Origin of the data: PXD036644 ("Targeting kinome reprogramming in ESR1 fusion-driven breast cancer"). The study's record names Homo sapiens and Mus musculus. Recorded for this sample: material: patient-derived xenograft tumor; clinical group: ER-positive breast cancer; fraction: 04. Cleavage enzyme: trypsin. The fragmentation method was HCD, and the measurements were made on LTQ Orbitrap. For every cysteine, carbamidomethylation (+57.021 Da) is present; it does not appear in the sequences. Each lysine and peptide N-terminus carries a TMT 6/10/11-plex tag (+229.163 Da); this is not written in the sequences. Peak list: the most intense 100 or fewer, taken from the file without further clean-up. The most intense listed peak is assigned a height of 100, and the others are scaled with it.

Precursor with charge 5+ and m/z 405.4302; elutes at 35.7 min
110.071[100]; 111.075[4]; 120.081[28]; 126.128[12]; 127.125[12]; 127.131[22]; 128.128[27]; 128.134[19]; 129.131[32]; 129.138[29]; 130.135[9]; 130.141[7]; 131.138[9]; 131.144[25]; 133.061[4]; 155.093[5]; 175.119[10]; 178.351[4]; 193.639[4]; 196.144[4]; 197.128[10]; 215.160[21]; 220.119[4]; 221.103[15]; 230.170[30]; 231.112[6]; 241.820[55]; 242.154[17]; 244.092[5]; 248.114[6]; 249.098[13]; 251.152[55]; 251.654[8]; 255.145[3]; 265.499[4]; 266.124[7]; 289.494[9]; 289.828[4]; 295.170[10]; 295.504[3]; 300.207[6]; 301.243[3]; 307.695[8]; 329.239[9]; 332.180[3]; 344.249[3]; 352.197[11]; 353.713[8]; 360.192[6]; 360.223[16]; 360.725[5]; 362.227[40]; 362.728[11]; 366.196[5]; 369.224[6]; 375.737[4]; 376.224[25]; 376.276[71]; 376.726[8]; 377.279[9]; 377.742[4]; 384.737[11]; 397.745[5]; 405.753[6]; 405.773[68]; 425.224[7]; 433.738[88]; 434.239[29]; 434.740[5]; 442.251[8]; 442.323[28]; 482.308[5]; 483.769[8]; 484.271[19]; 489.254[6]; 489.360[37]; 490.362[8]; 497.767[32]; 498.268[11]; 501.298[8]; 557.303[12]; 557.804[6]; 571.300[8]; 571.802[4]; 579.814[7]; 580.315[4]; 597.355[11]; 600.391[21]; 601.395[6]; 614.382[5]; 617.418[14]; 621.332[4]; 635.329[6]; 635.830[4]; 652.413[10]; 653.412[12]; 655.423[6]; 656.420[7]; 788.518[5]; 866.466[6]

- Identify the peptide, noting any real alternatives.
  RDLHDQFQHQLK
Confidence: confident, 99%
Alternatives: none in contention

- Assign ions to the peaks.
  110.071 → immonium H
111.075 → immonium H isotope
120.081 → immonium F
126.128 → reporter
127.125 → reporter
127.131 → reporter
128.128 → reporter
128.134 → reporter
129.131 → reporter
129.138 → reporter
130.135 → reporter
130.141 → reporter
131.138 → reporter
131.144 → reporter
193.639 → b1^2+
230.170 → tag ion
244.092 → DQ internal
251.152 → b2^2+
251.654 → b2^2+ isotope
266.124 → QH internal
289.494 → b5^3+
289.828 → b5^3+ isotope
307.695 → b3^2+
332.180 → b6^3+
369.224 → y4-17^2+
376.224 → b4^2+
376.276 → y1
376.726 → b4^2+ isotope
377.279 → y1 isotope
377.742 → y4^2+
425.224 → b5-17^2+
433.738 → b5^2+
434.239 → b5^2+ isotope
434.740 → b5^2+ 2nd isotope
484.271 → b2-17
489.254 → b6-17^2+
489.360 → y2
490.362 → y2 isotope
497.767 → b6^2+
498.268 → b6^2+ isotope
501.298 → b2
571.300 → b7^2+
571.802 → b7^2+ isotope
597.355 → b3-17
600.391 → y3-17
601.395 → y3-17 isotope
614.382 → b3
617.418 → y3
635.329 → b8^2+
635.830 → b8^2+ isotope
866.466 → b5

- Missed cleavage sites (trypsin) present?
  Missed cleavage count: 1; located after R1.

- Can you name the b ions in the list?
  b1, b2, b3, b4, b5, b6, b7 and b8.

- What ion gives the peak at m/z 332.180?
  The ion at m/z 332.180 is b6^3+, corresponding to the first 6 residues (RDLHDQ), charge 3+.